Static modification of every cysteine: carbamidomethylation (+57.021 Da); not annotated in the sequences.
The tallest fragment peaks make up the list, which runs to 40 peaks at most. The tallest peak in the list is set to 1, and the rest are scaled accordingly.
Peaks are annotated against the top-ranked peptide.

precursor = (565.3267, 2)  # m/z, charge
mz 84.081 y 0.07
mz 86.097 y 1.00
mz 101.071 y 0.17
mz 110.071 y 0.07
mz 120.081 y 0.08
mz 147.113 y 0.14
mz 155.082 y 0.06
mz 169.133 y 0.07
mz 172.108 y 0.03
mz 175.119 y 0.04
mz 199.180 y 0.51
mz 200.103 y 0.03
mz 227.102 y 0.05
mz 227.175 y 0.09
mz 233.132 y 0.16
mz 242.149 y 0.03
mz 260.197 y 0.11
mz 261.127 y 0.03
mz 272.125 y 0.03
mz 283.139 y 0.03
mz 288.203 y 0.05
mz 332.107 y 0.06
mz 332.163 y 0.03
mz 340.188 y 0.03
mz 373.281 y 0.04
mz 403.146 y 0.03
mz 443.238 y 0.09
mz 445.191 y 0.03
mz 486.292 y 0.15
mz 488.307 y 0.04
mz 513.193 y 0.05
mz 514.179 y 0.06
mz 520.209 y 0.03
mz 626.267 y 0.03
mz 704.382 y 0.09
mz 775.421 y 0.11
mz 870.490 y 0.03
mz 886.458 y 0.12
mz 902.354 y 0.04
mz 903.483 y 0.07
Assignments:
86.097  imm(L/I)
199.180  a2
101.071  imm(Q)
147.113  y1
886.458  y8-NH3
260.197  y2
775.421  y7
443.238  y8-H2O 2+
227.175  b2
704.382  y6
84.081  imm(K-NH3)
903.483  y8
332.107  SED internal
373.281  y3
488.307  y4
242.149  IQ internal
172.108  QA-CO internal
403.146  ASED internal
200.103  QA internal
445.191  SEDL internal
Likeliest peptide: LIQASEDLLK (prob. 0.99)
Modifications: none; Elemental formula: C50H88N12O17; Intensity explained: 72%; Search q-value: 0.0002; Order not shown by the fragments: S5-E6

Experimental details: Organism(s): Canis lupus familiaris. The digestion used trypsin. The experiment used Q Exactive Plus as its mass spectrometer.